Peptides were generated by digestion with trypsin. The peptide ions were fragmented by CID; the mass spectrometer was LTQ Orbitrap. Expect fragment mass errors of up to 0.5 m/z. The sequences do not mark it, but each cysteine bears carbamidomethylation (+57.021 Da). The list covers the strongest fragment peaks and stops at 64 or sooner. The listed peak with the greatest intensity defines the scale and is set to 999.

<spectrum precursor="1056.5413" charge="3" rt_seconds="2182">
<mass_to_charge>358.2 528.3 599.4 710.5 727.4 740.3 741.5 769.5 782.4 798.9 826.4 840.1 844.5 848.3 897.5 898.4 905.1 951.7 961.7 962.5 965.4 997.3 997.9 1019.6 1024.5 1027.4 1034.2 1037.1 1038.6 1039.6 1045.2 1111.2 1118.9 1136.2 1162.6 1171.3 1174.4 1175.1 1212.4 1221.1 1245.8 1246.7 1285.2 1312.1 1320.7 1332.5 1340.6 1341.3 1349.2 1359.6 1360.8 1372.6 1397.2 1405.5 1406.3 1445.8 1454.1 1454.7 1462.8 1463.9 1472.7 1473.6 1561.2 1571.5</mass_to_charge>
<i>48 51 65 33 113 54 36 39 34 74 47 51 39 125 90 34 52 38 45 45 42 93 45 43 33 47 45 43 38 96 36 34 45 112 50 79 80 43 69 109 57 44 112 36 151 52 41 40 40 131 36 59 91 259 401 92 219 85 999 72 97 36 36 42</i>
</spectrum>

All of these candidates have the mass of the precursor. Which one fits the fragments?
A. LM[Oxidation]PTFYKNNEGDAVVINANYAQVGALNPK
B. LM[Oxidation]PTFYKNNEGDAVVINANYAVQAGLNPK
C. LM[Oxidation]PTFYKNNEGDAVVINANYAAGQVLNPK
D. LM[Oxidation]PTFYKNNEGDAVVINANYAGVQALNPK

Option: B; peptide: LM[Oxidation]PTFYKNNEGDAVVINANYAVQAGLNPK.

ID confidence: 99%
Peak labels: 528.3: y5; 599.4: y6; 727.4: y7; 826.4: y8; 1174.4: y11; 1245.8: y12; 1359.6: y13; 1472.7: y14; 798.9: b14++; 848.3: b15++; 905.1: b16++; 997.3: b18++; 1221.1: b22++; 1285.2: b23++; 1320.7: b24++; 1349.2: b25++; 1462.8: b27++; 897.5: y9 or b7; 1136.2: b20++ or y22++; 1405.5: y26++ or b26++; 1246.7: y12 isotope; 1360.8: y13 isotope; 1473.6: y14 isotope